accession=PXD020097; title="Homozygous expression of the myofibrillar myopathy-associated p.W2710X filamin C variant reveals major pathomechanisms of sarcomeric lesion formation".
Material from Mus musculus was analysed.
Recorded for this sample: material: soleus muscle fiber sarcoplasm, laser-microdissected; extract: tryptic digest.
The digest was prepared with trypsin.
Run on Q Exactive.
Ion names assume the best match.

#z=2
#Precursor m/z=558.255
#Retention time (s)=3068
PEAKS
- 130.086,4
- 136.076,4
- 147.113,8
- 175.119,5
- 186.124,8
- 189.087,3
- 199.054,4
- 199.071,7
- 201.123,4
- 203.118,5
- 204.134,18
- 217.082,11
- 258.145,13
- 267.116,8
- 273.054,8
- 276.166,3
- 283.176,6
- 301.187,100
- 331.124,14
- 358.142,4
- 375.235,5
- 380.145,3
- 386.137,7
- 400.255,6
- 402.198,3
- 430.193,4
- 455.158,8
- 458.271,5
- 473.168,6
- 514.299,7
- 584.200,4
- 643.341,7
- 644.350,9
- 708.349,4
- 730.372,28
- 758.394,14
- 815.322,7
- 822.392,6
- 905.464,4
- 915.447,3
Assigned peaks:
130.09: y1-NH3
147.11: y1
186.12: y2-H2O
189.09: internal SE-CO
199.07: internal SE-H2O
201.12: internal IS
204.13: y2
217.08: internal SE
273.05: b2
283.18: y3-H2O
301.19: y3
331.12: internal SEN
358.14: a3
386.14: b3
400.26: y4
430.19: internal SENV
455.16: b4-H2O
473.17: b4
514.30: y5
584.20: b5-H2O
643.34: y6
730.37: y7
815.32: b7
Peptide candidates: {"C[Pyro-carbamidomethyl]EISENVPGK": "75%", "another sequence or form": "25%"}
Observed mass: 1114.495 Da